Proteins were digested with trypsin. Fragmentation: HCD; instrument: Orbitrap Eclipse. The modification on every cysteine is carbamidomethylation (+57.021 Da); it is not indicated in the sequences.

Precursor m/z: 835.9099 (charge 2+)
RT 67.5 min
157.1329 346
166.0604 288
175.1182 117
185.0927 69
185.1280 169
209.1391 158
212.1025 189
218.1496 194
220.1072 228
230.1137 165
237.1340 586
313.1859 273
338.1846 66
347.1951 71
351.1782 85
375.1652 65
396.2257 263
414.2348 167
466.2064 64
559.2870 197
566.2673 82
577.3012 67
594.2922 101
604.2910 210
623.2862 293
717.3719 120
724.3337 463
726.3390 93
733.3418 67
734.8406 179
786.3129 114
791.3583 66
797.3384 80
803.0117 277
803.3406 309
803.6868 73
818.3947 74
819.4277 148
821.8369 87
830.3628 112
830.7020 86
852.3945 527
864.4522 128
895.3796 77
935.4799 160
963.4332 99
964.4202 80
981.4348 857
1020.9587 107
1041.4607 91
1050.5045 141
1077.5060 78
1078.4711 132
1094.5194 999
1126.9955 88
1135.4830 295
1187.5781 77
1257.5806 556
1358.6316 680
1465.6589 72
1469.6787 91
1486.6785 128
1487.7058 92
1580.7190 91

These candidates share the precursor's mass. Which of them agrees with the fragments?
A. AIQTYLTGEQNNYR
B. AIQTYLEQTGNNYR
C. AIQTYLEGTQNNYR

Final answer: B, AIQTYLEQTGNNYR. Matching b and y ions: 12 for A, 16 for B and 14 for C.

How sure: 99%
Assigned peaks: 175.1182 y1, 338.1846 y2, 566.2673 y4, 623.2862 y5, 724.3337 y6, 852.3945 y7, 981.4348 y8, 1094.5194 y9, 1257.5806 y10, 1358.6316 y11, 1486.6785 y12, 185.1280 b2, 313.1859 b3, 414.2348 b4, 577.3012 b5, 819.4277 b7, 963.4332 y8-H2O, 734.8406 y12-H2O²⁺, 396.2257 b4-H2O, 559.2870 b5-H2O, 157.1329 a2, 212.1025 int QT-H2O, 230.1137 int QT
Likely also present: VHNDAQNFDYDHDAFLGAEEAK/3 at m/z 836.03, with 218.1496 y2, 237.1340 b2, 351.1782 b3, 466.2064 b4, 604.2910 y6, 717.3719 y7, 935.4799 y9, 1050.5045 y10, 1465.6589 y13